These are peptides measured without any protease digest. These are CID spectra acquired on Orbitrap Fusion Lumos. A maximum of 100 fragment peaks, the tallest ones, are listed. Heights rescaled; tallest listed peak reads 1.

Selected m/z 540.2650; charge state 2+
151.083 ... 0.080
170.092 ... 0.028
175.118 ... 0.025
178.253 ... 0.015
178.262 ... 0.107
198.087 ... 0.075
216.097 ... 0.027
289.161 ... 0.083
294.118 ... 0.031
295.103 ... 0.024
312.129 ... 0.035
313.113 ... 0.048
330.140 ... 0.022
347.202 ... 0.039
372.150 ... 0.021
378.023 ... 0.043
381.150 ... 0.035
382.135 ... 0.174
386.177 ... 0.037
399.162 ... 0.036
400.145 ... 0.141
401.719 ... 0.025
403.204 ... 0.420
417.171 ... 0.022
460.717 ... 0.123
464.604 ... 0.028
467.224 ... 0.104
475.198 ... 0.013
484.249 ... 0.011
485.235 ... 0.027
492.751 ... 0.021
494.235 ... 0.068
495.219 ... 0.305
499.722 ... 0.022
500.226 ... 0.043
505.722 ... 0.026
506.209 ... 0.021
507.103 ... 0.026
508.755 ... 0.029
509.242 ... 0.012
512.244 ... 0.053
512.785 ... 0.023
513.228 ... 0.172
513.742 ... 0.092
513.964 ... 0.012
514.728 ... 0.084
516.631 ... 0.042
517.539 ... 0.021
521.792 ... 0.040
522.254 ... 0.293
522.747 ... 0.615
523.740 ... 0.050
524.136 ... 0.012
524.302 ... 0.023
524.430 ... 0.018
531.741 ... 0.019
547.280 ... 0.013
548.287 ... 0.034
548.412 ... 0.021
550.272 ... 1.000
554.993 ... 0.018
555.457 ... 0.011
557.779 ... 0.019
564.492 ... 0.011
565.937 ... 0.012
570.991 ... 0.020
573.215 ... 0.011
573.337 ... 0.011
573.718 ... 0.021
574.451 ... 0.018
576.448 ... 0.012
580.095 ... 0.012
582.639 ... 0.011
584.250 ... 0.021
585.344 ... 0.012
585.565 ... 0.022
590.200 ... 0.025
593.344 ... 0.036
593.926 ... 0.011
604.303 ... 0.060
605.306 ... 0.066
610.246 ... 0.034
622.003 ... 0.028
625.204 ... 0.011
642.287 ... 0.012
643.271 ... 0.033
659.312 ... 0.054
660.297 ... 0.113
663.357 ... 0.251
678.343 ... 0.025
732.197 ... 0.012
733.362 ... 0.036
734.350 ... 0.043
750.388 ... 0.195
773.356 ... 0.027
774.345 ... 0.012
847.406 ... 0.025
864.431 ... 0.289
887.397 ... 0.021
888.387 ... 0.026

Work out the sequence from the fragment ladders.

The precursor m/z of 540.2650 at charge 2+ translates to a neutral mass of 1078.515 Da.

y series, C-terminal residue first, counted from water plus a proton (19.018):
y1 175.118: +156.100 = R
y2 289.161: +114.043 = N
y3 403.204: +114.043 = N
y4 550.272: +147.068 = F
y5 663.357: +113.085 = L/I
y6 750.388: +87.031 = S
y7 864.431: +114.043 = N
Final y -> MH+: 215.09 = a gap consistent with N + T, or Q + S

The b ions, taken from the N-terminus, build up from a proton (1.007):
b2 216.097: +215.090 = a gap consistent with N + T, or Q + S
b3 330.140: +114.043 = N
b4 417.171: +87.031 = S

Sequence with mass gaps: [gap 215.090]NSLFNNR. Read L as L or I.

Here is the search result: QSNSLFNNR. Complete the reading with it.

- QS: calculated 215.091, observed 215.090
Peptide mass: 1078.516 Da (calculated).

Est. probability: 99%
Marked peaks:
y1: 175.118
b2-H2O: 198.087
b2: 216.097
y2: 289.161
b3-H2O: 312.129
b3-NH3: 313.113
b3: 330.140
y3-NH3: 386.177
b4-H2O: 399.162
b4-NH3: 400.145
y3: 403.204
b4: 417.171
b5-H2O: 512.244
b5-NH3: 513.228
y4: 550.272
b6-H2O: 659.312
b6-NH3: 660.297
y5: 663.357
y6-NH3: 733.362
y6: 750.388
b7-H2O: 773.356
b7-NH3: 774.345
y7-NH3: 847.406
y7: 864.431
b8-H2O: 887.397
b8-NH3: 888.387